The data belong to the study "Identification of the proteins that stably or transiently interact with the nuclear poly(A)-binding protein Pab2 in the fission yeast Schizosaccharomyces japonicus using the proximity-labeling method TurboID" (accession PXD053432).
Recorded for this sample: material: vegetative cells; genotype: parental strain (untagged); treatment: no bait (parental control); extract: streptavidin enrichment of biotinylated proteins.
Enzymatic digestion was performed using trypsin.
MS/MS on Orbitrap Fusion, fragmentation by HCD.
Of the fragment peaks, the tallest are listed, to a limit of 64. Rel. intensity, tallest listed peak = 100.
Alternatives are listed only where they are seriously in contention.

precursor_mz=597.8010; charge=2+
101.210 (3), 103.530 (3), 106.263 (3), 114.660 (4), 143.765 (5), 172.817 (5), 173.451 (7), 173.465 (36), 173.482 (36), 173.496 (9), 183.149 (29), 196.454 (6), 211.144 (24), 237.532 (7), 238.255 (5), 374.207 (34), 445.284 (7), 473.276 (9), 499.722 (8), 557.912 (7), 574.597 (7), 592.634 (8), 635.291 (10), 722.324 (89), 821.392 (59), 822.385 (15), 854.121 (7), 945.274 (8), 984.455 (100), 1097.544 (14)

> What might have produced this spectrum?
- PLYVSTAC[Carbamidomethyl]QR (very strong, 99%)

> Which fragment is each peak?
  183.149 a2
  211.144 b2
  374.207 b3
  473.276 b4
  635.291 y5
  722.324 y6
  821.392 y7
  984.455 y8
  1097.544 y9

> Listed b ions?
b2, b3 and b4.

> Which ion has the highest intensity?
m/z 984.455 is due to y8, that is, the last 8 residues (YVSTACQR), charge 1+.